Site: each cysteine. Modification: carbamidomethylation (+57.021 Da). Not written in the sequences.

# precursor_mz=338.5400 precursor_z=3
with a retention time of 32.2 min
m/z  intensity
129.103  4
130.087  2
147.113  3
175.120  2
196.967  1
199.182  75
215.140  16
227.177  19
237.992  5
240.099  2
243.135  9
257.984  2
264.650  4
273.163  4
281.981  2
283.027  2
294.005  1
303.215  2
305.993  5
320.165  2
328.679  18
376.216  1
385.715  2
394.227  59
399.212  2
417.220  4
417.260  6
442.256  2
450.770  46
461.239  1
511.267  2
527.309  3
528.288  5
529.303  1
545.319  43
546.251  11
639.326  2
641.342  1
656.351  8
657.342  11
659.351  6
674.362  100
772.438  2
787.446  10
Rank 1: ILIEQNRK 90%
Modified residues: none | Chemical formula: C44H80N14O13 | Precursor error: -4.7 ppm | Taxon: Homo sapiens | Measured neutral mass: 1012.598 Da
Peak assignments: 147.113 is y1+ | 303.215 is y2+ | 417.260 is y3+ | 545.319 is y4+ | 273.163 is y4++ | 674.362 is y5+ | 787.446 is y6+ | 394.227 is y6++ | 450.770 is y7++ | 227.177 is b2+ | 129.103 is y1-H2O+ | 130.087 is y1-NH3+ | 527.309 is y4-H2O+ | 528.288 is y4-NH3+ | 264.650 is y4-NH3++ | 656.351 is y5-H2O+ | 657.342 is y5-NH3+ | 328.679 is y5-H2O++ | 385.715 is y6-NH3++ | 442.256 is y7-NH3++ | 199.182 is a2+ | 215.140 is int. IE-CO | 243.135 is int. IE | 399.212 is int. QNR

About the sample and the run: The biological source of the sample is Homo sapiens. enzyme=trypsin. The method of fragmentation was HCD.